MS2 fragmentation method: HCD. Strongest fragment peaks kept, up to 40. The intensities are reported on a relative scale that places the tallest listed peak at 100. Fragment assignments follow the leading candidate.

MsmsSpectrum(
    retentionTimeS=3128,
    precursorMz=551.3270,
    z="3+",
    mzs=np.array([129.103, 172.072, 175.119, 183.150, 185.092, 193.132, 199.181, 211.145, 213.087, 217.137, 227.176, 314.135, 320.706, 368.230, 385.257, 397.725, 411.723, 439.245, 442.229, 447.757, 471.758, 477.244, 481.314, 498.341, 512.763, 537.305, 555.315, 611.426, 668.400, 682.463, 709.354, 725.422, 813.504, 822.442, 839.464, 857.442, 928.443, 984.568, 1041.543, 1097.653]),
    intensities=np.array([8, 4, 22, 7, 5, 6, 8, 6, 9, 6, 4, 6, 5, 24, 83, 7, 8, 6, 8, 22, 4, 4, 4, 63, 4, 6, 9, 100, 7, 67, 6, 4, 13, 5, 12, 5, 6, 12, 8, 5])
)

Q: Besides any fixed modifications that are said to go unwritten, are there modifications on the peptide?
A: Negative.

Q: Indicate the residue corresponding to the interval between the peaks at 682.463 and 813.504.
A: Gap 131.041: methionine (M), residue mass 131.040.

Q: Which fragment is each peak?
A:
internal-GN	172.072
y1+	175.119
internal-LP-CO	183.150
a2+	185.092
y3++	193.132
internal-LI-CO	199.181
internal-LP	211.145
b2+	213.087
internal-LI	227.176
b3+	314.135
y3-NH3+	368.230
y3+	385.257
b8-NH3++	411.723
b4+	442.229
b9-NH3++	477.244
y4-NH3+	481.314
y4+	498.341
b10-NH3++	512.763
b5-H2O+	537.305
b5+	555.315
y5+	611.426
b6+	668.400
y6+	682.463
b7+	725.422
y7+	813.504
b8-NH3+	822.442
b8+	839.464
y9+	984.568
b10+	1041.543
y10+	1097.653

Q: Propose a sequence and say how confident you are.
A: PDTKLIGNMALLPIR (firm)

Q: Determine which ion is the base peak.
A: Ion y5+ is the peak at m/z 611.426: the last 5 residues (LLPIR), charge 1+.

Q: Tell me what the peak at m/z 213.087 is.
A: The ion observed at m/z 213.087 is b2+. It represents the first 2 residues (PD), charge 1+.